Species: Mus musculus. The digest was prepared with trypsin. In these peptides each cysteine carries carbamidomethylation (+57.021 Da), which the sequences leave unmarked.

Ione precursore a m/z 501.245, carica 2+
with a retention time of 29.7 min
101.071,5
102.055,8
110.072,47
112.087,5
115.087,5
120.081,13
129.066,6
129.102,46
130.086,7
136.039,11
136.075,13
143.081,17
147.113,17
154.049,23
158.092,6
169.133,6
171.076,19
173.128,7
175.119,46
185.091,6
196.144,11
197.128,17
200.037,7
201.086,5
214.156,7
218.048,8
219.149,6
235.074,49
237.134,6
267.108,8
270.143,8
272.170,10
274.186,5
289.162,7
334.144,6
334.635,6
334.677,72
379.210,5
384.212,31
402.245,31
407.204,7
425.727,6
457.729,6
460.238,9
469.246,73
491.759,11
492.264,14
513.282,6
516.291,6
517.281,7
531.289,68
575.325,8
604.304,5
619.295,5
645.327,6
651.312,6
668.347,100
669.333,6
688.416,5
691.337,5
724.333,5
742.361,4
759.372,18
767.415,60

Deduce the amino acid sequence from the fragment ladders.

At charge 2+, a precursor m/z of 501.245 gives a neutral mass of 1000.475 Da.

Stepping through the y ions from the C-terminus, beginning from water plus a proton (19.018):
y1 175.119: +156.101 = R
y2 289.162: +114.043 = N
y3 402.245: +113.083 = L/I
y4 531.289: +129.044 = E
y5 668.347: +137.058 = H
y6 767.415: +99.068 = V
Whole peptide (MH+) minus the last y ion: 234.07 = a gap that fits M(+15.99) + S (order open)

b ladder from the N-terminus, baseline proton = 1.007:
b2 235.074: +234.067 = a gap that fits M(+15.99) + S (order open)
b3 334.144: +99.070 = V

That gives <gap 234.067>VHELNR; these steps do not settle the rest. L = Leu or Ile.

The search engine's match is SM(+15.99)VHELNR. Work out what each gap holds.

234.067: SM(+15.99), 234.067 by calculation
Its calculated mass is 1000.476 Da, and the precursor gives 1000.475.

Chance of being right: 0.99
Assignments: {"102.055": "immonium E", "110.072": "immonium H", "112.087": "immonium R-17", "158.092": "y1-17", "171.076": "b2-64", "175.119": "y1", "235.074": "b2", "237.134": "VH internal", "267.108": "HE internal", "270.143": "b3-64", "289.162": "y2", "334.144": "b3", "334.677": "y5^2+", "384.212": "y6^2+", "402.245": "y3", "407.204": "b4-64", "425.727": "y7-64^2+", "457.729": "y7^2+", "469.246": "precursor-64^2+", "513.282": "y4-18", "531.289": "y4", "668.347": "y5", "767.415": "y6"}